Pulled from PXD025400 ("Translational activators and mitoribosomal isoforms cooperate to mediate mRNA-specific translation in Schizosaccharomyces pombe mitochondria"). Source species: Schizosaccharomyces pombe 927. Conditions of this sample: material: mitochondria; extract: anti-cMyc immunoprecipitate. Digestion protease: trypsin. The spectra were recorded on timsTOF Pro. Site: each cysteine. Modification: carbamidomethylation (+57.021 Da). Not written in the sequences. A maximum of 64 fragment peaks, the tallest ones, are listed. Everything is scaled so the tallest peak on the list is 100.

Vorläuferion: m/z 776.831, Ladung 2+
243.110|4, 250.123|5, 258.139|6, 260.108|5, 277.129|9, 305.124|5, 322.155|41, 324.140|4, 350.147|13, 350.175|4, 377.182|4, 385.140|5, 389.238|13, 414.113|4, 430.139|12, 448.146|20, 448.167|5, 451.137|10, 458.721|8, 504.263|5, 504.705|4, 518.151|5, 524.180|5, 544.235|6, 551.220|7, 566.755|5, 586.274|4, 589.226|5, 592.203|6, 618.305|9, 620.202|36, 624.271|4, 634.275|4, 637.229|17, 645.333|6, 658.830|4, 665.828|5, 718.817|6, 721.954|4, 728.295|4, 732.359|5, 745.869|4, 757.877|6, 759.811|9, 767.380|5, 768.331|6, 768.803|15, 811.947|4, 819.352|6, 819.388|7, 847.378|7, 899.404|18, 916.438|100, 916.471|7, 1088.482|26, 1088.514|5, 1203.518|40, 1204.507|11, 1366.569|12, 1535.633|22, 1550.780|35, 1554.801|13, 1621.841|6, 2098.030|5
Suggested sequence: WYDGDPSNNDIEK
Match probability: 0.99
Modified residues: none | Molecular formula: C67H93N17O26 | Calculated mass: 1551.6478 Da | Backbone bonds with an ion: 9 of 12 | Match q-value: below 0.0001 | From protein: Cell wall alpha-1,3-glucan synthase ags1 (ags1, Q9USK8) | Residues: 78-90 | Protein's organism: Schizosaccharomyces pombe | Precursor neutral mass: 1551.647 Da
Peak assignments: 322.155: a2, 350.147: b2, 389.238: y3, 458.721: y8++, 504.263: y4, 618.305: y5, 637.229: b5, 732.359: y6, 768.331: precursor-NH3++, 819.388: y7, 899.404: y8-NH3, 916.438: y8, 1088.482: y10, 1203.518: y11, 1366.569: y12